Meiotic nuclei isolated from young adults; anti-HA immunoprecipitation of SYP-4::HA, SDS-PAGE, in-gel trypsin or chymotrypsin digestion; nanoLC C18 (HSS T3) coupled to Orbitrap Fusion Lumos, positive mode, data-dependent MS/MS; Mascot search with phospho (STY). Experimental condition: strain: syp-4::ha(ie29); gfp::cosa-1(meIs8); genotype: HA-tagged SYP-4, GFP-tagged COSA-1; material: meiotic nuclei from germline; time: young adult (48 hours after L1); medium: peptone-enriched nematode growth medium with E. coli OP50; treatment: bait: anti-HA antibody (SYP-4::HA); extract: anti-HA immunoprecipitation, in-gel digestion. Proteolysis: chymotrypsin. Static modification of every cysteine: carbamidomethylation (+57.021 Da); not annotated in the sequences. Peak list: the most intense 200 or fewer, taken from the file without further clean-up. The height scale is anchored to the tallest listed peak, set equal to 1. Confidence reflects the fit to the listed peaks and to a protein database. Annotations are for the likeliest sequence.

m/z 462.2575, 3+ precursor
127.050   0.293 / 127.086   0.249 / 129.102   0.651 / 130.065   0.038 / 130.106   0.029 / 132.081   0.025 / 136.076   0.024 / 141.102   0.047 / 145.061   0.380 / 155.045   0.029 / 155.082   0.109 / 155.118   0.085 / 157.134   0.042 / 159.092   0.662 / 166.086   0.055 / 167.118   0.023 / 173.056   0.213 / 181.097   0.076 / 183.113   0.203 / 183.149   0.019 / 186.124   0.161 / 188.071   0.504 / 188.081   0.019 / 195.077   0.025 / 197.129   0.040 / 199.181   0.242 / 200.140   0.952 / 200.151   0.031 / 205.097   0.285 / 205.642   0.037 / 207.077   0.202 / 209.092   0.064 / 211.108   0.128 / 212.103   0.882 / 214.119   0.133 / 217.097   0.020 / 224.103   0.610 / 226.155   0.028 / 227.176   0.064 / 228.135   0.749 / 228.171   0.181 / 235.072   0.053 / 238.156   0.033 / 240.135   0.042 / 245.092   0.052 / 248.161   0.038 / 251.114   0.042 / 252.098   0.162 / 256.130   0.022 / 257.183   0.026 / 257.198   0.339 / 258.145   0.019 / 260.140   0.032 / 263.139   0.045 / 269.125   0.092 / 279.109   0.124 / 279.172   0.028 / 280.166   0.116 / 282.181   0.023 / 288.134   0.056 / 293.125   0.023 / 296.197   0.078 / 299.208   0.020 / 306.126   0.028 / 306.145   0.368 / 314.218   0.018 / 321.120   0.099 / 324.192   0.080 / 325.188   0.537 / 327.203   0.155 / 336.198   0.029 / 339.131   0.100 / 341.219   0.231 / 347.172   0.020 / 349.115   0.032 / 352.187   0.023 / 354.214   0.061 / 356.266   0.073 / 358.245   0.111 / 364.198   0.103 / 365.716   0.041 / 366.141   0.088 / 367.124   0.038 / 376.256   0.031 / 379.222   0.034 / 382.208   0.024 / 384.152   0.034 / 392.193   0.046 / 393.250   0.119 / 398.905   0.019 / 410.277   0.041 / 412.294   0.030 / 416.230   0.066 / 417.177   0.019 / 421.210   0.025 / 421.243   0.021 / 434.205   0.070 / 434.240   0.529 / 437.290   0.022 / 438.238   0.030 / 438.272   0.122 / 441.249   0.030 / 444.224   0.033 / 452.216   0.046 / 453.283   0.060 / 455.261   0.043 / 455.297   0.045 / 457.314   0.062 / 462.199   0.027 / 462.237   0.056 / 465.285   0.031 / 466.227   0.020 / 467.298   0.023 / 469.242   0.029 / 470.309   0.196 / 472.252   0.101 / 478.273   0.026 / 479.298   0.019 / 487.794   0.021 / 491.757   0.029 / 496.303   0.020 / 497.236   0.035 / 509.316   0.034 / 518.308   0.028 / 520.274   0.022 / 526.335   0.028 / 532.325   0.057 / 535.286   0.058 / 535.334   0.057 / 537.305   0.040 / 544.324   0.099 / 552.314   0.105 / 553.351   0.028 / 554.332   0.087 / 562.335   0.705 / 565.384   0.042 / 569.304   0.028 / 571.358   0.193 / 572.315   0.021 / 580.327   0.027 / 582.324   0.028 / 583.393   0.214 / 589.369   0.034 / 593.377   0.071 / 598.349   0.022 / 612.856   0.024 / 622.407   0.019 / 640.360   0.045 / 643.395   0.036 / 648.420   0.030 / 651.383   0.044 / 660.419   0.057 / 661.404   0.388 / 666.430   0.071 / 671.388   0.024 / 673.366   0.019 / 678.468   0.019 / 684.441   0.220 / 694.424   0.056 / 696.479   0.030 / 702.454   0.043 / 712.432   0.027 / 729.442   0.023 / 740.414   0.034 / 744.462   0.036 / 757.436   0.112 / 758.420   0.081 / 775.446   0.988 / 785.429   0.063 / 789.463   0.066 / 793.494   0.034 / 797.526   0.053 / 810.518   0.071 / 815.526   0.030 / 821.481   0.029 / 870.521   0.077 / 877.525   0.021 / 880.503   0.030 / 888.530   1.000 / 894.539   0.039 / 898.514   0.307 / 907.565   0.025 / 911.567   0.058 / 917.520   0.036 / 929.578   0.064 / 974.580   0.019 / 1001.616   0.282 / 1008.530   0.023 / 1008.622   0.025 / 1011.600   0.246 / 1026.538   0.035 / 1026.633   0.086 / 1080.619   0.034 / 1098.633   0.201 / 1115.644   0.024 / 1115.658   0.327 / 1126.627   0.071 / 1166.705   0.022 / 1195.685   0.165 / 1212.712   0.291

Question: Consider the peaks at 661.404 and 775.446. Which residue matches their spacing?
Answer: Subtraction gives 114.042, which matches the residue mass of asparagine (N) (114.043).

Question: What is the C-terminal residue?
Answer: Tryptophan (W).

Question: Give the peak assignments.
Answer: y(1) at 205.097 | y(2) at 306.145 | y(3) at 434.240 | y(4) at 562.335 | y(5) at 661.404 | y(6) at 775.446 | y(7) at 888.530 | y(8) at 1001.616 | y(9) at 1115.658 | y(10) at 1212.712 | b(2) at 173.056 | b(4) at 384.152 | b(5) at 497.236 | y(2)-18 at 288.134 | y(3)-18 at 416.230 | y(4)-18 at 544.324 | y(5)-18 at 643.395 | y(6)-18 at 757.436 | y(6)-17 at 758.420 | y(6)-18^2 at 379.222 | y(7)-18 at 870.521 | y(9)-17 at 1098.633 | y(10)-17 at 1195.685 | y(10)-17^2 at 598.349 | b(2)-18 at 155.045 | b(3)-18 at 252.098 | b(4)-18 at 366.141 | b(4)-17 at 367.124 | b(11)-17^2 at 582.324 | a(2) at 145.061 | a(5) at 469.242 | internal GPN at 269.125 | internal PNI at 325.188 | internal INV at 327.203 | internal NII at 341.219 | internal VKK at 356.266 | internal KKT at 358.245 | internal GPNI at 382.208 | internal PNII at 438.272 | internal NIIN at 455.261 | internal INVK at 455.297 | internal VKKT at 457.314 | internal NVKK at 470.309 | internal PNIIN at 552.314 | internal PNIINV at 651.383 | imm. W at 159.092

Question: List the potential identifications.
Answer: DGPNIINVKKTW (confidence 0.99)

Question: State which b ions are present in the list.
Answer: b2, b4 and b5.

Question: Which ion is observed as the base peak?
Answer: For m/z 888.530, the assignment is y(7): the last 7 residues (INVKKTW), charge 1+.

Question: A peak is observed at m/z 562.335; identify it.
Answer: m/z 562.335 is identified as y(4), representing the last 4 residues (KKTW), charge 1+.